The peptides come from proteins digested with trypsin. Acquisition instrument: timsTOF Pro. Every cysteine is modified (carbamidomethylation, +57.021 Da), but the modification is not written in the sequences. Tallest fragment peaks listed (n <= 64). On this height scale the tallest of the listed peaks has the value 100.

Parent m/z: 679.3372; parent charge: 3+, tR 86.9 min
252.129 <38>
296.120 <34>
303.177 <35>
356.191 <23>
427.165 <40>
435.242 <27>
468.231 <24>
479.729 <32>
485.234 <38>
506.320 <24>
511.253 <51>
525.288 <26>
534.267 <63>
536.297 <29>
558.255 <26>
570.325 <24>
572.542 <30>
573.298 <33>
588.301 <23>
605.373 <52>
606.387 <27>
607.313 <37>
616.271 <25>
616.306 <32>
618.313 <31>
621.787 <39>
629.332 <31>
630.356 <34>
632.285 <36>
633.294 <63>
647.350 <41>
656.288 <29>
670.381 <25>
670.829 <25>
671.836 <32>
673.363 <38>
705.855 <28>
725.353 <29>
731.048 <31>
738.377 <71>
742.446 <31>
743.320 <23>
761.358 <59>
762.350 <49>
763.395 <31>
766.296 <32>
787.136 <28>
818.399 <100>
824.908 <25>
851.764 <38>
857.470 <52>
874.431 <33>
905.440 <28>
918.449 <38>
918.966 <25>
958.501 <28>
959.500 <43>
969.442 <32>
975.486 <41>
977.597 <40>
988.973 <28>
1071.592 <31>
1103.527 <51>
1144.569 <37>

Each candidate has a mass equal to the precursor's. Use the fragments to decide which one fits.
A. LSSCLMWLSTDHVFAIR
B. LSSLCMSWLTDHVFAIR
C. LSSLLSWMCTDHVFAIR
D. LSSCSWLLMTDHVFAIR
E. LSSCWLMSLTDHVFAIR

The peptide is LSSLCMSWLTDHVFAIR (B).

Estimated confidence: highly likely, 90%
Peak labels:
y5: 605.37
y6: 742.45
y7: 857.47
y8: 958.50
y9: 1071.59
y9++: 536.30
y10++: 629.33
y12++: 738.38
y13++: 818.40
y15++: 918.45